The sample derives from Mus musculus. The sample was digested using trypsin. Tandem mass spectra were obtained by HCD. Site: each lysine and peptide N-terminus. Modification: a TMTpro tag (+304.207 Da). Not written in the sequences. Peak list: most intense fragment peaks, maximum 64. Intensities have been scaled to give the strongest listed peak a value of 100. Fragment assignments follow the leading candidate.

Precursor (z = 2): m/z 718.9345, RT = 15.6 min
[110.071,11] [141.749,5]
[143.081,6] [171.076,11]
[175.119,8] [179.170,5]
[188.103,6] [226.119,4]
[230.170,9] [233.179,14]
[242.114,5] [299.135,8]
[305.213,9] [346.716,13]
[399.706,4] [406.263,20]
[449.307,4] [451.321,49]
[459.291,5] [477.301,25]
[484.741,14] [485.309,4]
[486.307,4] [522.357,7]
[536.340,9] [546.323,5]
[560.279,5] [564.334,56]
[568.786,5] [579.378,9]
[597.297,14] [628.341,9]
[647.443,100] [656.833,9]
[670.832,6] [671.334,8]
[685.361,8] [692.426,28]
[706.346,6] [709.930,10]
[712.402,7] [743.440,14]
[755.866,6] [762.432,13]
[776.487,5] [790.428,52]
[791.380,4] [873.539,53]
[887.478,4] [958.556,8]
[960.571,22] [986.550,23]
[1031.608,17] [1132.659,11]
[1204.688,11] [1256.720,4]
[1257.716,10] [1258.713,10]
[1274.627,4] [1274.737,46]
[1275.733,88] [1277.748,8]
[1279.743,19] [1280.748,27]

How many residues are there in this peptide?
Length: 8 residues.

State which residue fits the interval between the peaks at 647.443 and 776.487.
Difference 129.044, in line with glutamate (E) (residue mass 129.043).

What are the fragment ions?
451.321: y1 +K, 647.443: y3 +PV, 776.487: y4 +E, 873.539: y5 +P, 960.571: y6 +S, 1031.608: y7 +A, 406.263: b1 +T, 477.301: b2 +A, 564.334: b3 +S, 790.428: b5 +PE, 887.478: b6 +P, 986.550: b7 +V, 459.291: b2-H2O, 546.323: b3-H2O, 449.307: a2, 536.340: a3, 762.432: a5, 958.556: a7, 709.930: p-H2O++, 305.213: tag ion

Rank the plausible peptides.
TASPEPVK
ID confidence: 99%

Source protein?
Microtubule-associated protein 4 (Map4, P27546), residues 596 to 603.

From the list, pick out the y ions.
y1, y3, y4, y5, y6 and y7.

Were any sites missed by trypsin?
Missed cleavages: none.

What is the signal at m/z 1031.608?
The signal at m/z 1031.608 corresponds to y7, namely the last 7 residues (ASPEPVK), charge 1+.